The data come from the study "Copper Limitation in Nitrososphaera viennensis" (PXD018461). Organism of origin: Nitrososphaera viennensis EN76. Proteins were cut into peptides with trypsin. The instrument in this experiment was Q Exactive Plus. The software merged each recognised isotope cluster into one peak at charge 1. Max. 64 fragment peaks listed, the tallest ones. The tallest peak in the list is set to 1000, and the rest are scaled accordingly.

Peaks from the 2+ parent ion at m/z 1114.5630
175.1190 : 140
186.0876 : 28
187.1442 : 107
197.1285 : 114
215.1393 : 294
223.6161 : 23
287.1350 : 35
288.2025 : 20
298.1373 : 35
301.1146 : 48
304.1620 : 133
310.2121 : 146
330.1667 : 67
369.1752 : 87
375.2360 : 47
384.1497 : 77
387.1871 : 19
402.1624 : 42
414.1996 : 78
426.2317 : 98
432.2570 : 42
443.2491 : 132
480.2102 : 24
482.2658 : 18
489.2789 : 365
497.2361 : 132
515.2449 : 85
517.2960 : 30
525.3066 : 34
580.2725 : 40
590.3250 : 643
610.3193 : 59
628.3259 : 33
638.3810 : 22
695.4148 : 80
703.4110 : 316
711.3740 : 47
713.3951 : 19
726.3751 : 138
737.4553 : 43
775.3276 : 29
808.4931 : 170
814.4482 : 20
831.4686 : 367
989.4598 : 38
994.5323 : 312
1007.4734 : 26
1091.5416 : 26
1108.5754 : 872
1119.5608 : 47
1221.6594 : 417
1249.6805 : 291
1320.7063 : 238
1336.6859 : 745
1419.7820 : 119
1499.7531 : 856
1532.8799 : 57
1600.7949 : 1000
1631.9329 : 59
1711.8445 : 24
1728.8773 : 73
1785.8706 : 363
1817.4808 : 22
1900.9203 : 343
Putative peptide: LTIDGQTYDINYQITGGSLR
Probability correct: 0.99
PTMs: none; Elemental formula: C97H154N26O34; Intensity explained: 79%; Cleavages seen: 17 of 19; Source protein: PEFG-CTERM sorting domain-containing protein (NVIE_013530, A0A060HPV9); Protein's organism: Nitrososphaera viennensis
Marked peaks:
175.1190 : 140 y1
186.0876 : 28 GQ internal
187.1442 : 107 a2
197.1285 : 114 b2-H2O
215.1393 : 294 b2
223.6161 : 23 ?
287.1350 : 35 GQT internal
288.2025 : 20 y2
298.1373 : 35 ?
301.1146 : 48 DGQ internal
304.1620 : 133 ?
310.2121 : 146 b3-H2O
330.1667 : 67 TID internal
369.1752 : 87 ?
375.2360 : 47 y3
384.1497 : 77 ?
387.1871 : 19 TIDG internal
402.1624 : 42 DGQT internal
414.1996 : 78 IDGQ internal
426.2317 : 98 ?
432.2570 : 42 y4
443.2491 : 132 b4
480.2102 : 24 ?
482.2658 : 18 b5-H2O
489.2789 : 365 y5
497.2361 : 132 ?
515.2449 : 85 ?
517.2960 : 30 ?
525.3066 : 34 ?
580.2725 : 40 ?
590.3250 : 643 y6
610.3193 : 59 b6-H2O
628.3259 : 33 b6
638.3810 : 22 ?
695.4148 : 80 ?
703.4110 : 316 y7
711.3740 : 47 b7-H2O
713.3951 : 19 ?
726.3751 : 138 ?
737.4553 : 43 ?
775.3276 : 29 ?
808.4931 : 170 ?
814.4482 : 20 y8-NH3
831.4686 : 367 y8
989.4598 : 38 b9-H2O
994.5323 : 312 y9
1007.4734 : 26 b9
1091.5416 : 26 y10-NH3
1108.5754 : 872 y10
1119.5608 : 47 ?
1221.6594 : 417 y11
1249.6805 : 291 ?
1320.7063 : 238 ?
1336.6859 : 745 y12
1419.7820 : 119 ?
1499.7531 : 856 y13
1532.8799 : 57 ?
1600.7949 : 1000 y14
1631.9329 : 59 ?
1711.8445 : 24 y15-NH3
1728.8773 : 73 ?
1785.8706 : 363 y16
1817.4808 : 22 ?
1900.9203 : 343 y17